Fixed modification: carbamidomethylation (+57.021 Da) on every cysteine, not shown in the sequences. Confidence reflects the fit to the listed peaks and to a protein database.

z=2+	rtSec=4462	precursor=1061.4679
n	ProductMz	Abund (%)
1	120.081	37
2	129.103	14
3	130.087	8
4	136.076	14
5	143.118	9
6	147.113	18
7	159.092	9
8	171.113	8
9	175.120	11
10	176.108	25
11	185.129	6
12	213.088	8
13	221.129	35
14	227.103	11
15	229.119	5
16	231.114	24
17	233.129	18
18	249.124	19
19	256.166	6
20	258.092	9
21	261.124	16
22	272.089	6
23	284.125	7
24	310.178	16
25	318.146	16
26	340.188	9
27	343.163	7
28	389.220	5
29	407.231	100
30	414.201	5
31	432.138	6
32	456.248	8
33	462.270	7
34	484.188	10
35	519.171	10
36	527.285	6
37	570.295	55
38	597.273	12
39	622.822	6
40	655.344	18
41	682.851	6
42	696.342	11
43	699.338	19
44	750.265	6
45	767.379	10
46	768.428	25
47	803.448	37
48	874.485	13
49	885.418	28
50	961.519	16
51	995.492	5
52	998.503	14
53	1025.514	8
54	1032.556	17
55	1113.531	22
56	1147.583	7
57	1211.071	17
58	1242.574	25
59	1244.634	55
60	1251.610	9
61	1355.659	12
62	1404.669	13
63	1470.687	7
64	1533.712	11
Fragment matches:
| m/z | ion |
|---|---|
| 120.081 | immonium F |
| 129.103 | y1-H2O+ |
| 130.087 | y1-NH3+ |
| 136.076 | immonium Y |
| 147.113 | y1+ |
| 159.092 | immonium W |
| 221.129 | a2+ |
| 229.119 | DL internal |
| 231.114 | b2-H2O+ |
| 233.129 | YP-CO internal |
| 249.124 | b2+ |
| 261.124 | YP internal |
| 310.178 | y2+ |
| 318.146 | b3-H2O+ |
| 343.163 | NDL internal |
| 389.220 | y3-H2O+ |
| 407.231 | y3+ |
| 432.138 | SDND internal |
| 570.295 | y4+ |
| 699.338 | y5+ |
| 750.265 | b7-NH3+ |
| 885.418 | y6+ |
| 998.503 | y7+ |
| 1113.531 | y8+ |
| 1242.574 | y9+ |
| 1355.659 | y10+ |
| 1470.687 | y11+ |
Best candidate: FTSSDNDLEDLWEYPYK (confidence 0.99)
Formula: C97H132N20O34
Calculated mass: 2120.9215 Da
Mass error: -0.1 ppm
Intensity explained: 55%
Bonds covered: 12 of 16
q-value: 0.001
Specificity: one end was not made by the enzyme
Stretches of unproven order: F1-T2, S3-N6

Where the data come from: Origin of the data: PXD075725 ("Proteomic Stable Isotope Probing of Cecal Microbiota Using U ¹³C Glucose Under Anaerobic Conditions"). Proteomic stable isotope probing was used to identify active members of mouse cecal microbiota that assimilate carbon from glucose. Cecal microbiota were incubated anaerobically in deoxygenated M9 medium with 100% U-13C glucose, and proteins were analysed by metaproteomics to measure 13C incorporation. Conditions of this sample: organism: mouse cecal microbiota; treatment: 100% U-13C glucose labelling; medium: deoxygenated M9 medium with 0.3 g/L sodium thioglycolate; setting: anaerobic incubation. Enzyme used for proteolysis: trypsin. These are HCD spectra acquired on Orbitrap Fusion Lumos.